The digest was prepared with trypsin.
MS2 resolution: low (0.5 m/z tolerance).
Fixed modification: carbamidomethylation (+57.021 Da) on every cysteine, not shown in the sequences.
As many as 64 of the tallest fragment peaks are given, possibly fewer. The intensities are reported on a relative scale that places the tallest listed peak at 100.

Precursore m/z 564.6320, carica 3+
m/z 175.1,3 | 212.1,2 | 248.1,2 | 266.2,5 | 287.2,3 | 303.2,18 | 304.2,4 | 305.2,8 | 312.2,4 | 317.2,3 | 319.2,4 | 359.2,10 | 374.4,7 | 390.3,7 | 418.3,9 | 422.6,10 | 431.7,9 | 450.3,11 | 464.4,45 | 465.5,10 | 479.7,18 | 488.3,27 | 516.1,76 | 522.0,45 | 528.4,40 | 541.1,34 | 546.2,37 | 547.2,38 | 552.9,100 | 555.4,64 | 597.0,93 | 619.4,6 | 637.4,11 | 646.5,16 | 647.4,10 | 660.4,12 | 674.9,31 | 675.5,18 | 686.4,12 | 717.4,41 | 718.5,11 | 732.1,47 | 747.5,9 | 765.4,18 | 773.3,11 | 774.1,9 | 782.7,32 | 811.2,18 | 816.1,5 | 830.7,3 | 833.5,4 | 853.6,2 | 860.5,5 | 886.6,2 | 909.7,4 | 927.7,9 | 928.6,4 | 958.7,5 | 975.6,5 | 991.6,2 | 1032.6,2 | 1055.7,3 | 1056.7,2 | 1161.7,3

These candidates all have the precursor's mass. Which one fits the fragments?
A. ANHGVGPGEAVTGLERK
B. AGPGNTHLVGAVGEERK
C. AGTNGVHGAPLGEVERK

Candidate C: AGTNGVHGAPLGEVERK. Matched b and y ions per candidate: 6 for A, 9 for B and 25 for C.

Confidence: high
Peak identities:
| m/z | ion |
|---|---|
| 303.2 | y2 |
| 266.2 | y4 2+ |
| 660.4 | y5 |
| 717.4 | y6 |
| 359.2 | y6 2+ |
| 830.7 | y7 |
| 927.7 | y8 |
| 464.4 | y8 2+ |
| 1055.7 | y10 |
| 528.4 | y10 2+ |
| 597.0 | y11 2+ |
| 646.5 | y12 2+ |
| 674.9 | y13 2+ |
| 450.3 | y13 3+ |
| 732.1 | y14 2+ |
| 782.7 | y15 2+ |
| 522.0 | y15 3+ |
| 811.2 | y16 2+ |
| 541.1 | y16 3+ |
| 319.2 | b7 2+ |
| 765.4 | b9 |
| 975.6 | b11 |
| 1032.6 | b12 |
| 1161.7 | b13 |
| 909.7 | y8-H2O |
| 212.1 | b3-H2O |
| 619.4 | b7-H2O |
| 374.4 | b9-H2O 2+ |
| 686.4 | b15-H2O 2+ |
| 431.7 | b10 2+ or y12 3+ |
| 488.3 | b11 2+ or y14 3+ |
| 637.4 | b7 or y12-H2O 2+ |
| 773.3 | b16 2+ or y15-H2O 2+ |
| 718.5 | y6 isotope |
| 928.6 | y8 isotope |
| 1056.7 | y10 isotope |